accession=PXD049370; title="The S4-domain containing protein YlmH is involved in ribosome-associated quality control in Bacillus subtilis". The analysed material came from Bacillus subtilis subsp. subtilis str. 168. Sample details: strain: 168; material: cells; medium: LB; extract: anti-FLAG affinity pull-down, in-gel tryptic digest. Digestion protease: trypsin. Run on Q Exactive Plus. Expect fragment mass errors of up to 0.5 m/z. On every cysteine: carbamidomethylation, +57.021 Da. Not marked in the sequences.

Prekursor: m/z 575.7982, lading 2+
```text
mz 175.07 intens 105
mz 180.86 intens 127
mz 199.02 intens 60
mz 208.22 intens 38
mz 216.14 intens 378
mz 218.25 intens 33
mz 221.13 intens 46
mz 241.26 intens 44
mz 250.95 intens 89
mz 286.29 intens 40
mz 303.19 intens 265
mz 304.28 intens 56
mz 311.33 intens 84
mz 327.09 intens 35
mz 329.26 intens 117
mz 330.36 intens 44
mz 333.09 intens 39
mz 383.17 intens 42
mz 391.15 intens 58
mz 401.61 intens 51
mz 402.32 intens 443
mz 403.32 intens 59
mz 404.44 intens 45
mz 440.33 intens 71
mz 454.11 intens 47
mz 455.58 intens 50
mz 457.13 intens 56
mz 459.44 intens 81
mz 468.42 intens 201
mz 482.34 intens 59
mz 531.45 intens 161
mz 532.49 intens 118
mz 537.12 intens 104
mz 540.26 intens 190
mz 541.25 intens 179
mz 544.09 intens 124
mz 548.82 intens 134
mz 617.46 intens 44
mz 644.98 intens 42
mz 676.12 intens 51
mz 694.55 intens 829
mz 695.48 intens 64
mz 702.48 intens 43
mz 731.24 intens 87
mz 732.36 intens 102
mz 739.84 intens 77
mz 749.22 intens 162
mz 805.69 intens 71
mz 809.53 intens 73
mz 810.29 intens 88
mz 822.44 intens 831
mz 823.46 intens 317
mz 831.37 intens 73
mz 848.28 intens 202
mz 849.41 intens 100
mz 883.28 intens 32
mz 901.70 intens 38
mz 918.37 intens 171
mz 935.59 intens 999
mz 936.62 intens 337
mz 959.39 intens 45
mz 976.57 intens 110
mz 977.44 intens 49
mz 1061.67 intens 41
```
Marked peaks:
mz,ion
175.07,y1 +R
303.19,y2 +Q
402.32,y3 +V
694.55,y5 +EY
822.44,y6 +Q
935.59,y7 +L
468.42,y7^2
216.14,b2 +SQ
329.26,b3 +L
457.13,b4 +Q
749.22,b6 +EY
848.28,b7 +V
976.57,b8 +Q
286.29,y2-17
459.44,y7-18^2
199.02,b2-17
311.33,b3-18
440.33,b4-17
731.24,b6-18
732.36,b6-17
831.37,b7-17
959.39,b8-17
403.32,y3 isotope
695.48,y5 isotope
823.46,y6 isotope
849.41,b7 isotope
936.62,y7 isotope
977.44,b8 isotope
Best candidate: SQLQEYVQR - firm
Monoisotopic mass: 1149.5778 Da
Precursor error: +3.5 ppm
Intensity explained: 70%
Bond coverage: 6 of 8
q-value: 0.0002
Protein match: Ribonuclease 3 (rnc, P51833)
Protein positions: 178-186
Observed mass: 1149.582 Da
Stretches of unproven order: S1-Q2, E5-Y6